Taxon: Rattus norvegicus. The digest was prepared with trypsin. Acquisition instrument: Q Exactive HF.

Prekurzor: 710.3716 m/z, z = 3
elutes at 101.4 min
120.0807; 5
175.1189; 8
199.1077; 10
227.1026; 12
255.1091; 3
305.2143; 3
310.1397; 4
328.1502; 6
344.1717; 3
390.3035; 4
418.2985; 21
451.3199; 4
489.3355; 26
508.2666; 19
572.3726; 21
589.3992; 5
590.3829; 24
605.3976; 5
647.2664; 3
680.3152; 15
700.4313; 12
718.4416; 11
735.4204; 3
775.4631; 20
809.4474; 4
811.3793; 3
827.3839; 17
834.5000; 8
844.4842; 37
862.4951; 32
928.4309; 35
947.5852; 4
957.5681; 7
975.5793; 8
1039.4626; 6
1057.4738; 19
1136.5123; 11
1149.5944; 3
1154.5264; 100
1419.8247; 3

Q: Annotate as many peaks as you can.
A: {"y1 +R": 175.1189, "y3 +FW": 508.2666, "y5 +GD": 680.3152, "y6 +F": 827.3839, "y7 +T": 928.4309, "y8 +E": 1057.4738, "y9 +P": 1154.5264, "b1 +(+304.21)-I": 418.2985, "b2 +A": 489.3355, "b3 +T": 590.3829, "b4 +Q": 718.4416, "b5 +G": 775.4631, "b6 +S": 862.4951, "b7 +L": 975.5793, "y2-NH3": 344.1717, "y8-H2O": 1039.4626, "y9-H2O": 1136.5123, "b3-H2O": 572.3726, "b4-H2O": 700.4313, "b6-H2O": 844.4842, "b7-H2O": 957.5681, "a1": 390.3035, "a6": 834.5000, "a7": 947.5852, "internal-PE-CO": 199.1077, "internal-PE": 227.1026, "internal-PET-H2O": 310.1397, "internal-PET": 328.1502, "internal-PETFGD": 647.2664, "imm F": 120.0807, "intact tag": 305.2143}

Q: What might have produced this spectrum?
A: (+304.21)-IATQGSLPETFGDFWR, probability 0.99

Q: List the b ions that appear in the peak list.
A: b1, b2, b3, b4, b5, b6 and b7.